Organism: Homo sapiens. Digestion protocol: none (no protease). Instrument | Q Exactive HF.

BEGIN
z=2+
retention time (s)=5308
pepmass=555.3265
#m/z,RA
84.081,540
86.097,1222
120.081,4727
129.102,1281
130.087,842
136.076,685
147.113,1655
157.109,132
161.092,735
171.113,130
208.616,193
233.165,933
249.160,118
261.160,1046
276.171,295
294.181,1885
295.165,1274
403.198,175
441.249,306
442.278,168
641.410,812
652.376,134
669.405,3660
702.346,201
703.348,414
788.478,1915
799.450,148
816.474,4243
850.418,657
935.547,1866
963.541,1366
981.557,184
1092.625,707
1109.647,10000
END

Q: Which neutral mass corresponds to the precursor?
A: Take the m/z, subtract 1.00728, multiply what remains by 2, and you get 1108.638 Da.

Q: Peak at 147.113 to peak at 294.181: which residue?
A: It works out to 147.068, which fits phenylalanine (F) (residue mass 147.068).

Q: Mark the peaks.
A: 147.113 y1+ +K; 294.181 y2+ +F; 441.249 y3+ +F; 442.278 b4+; 669.405 b6+ +NL; 816.474 b7+ +F; 963.541 b8+ +F; 129.102 y1-H2O+; 130.087 y1-NH3+; 276.171 y2-H2O+; 652.376 b6-NH3+; 799.450 b7-NH3+; 641.410 a6+; 788.478 a7+; 935.547 a8+; 1109.647 precursor+; 233.165 int(LF-CO); 261.160 int(LF); 84.081 Imm-K-NH3; 86.097 Imm-L/I; 120.081 Imm-F

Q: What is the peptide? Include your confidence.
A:
* RTALNLFFK - 0.99

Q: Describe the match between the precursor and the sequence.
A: We calculate m/z 555.3269, so the error is -0.8 ppm.

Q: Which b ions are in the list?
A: b4, b6, b7 and b8.

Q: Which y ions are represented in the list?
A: y1, y2 and y3.